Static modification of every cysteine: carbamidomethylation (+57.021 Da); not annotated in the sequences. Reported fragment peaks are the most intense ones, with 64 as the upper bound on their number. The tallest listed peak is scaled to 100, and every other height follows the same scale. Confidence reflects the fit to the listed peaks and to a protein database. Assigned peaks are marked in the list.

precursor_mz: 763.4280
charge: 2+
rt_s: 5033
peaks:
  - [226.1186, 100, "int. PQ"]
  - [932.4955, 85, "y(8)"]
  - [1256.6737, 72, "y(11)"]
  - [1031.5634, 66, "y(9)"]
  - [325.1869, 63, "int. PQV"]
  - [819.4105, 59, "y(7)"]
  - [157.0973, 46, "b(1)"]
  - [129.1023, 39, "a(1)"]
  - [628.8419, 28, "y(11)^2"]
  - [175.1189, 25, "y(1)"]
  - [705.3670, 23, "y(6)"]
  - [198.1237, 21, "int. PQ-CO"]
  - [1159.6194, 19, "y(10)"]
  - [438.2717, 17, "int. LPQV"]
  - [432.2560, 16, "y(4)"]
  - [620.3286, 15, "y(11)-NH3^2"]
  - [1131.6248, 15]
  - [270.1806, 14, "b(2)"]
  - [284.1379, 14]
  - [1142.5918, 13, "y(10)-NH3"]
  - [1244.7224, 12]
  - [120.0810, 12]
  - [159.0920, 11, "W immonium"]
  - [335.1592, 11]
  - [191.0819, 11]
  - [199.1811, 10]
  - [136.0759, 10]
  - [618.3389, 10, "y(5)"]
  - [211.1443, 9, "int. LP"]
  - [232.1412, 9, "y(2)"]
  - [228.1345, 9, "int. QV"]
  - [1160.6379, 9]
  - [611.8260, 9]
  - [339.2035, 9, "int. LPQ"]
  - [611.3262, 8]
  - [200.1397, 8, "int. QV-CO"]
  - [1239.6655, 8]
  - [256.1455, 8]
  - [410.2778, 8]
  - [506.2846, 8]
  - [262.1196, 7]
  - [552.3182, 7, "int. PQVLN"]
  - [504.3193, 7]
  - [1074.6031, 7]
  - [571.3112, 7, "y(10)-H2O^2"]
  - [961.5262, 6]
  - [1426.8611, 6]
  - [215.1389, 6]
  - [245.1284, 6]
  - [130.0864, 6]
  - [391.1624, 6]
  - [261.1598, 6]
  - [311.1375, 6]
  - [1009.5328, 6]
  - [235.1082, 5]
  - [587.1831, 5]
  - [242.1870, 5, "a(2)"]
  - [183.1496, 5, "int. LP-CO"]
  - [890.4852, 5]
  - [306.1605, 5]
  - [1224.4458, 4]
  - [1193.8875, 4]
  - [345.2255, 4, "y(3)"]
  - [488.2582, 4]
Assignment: [+43.0058]-LLPQVLNSWSIGR - very strong, 99%
Molecular formula: C69H112N20O19; Precursor mass error: +0.1 ppm; Share of listed intensity explained: 76%; Order taken from the database: none

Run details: The sample analysed here came from Homo sapiens. Conditions of this sample: clinical group: histologically normal; time: adult; material: monocytes; extract: basic reversed-phase peptide fractionation; method: basic reversed-phase fractionation, LTQ Orbitrap Elite; fraction: 07. Proteins were proteolysed with trypsin. Precursor fragmentation: HCD.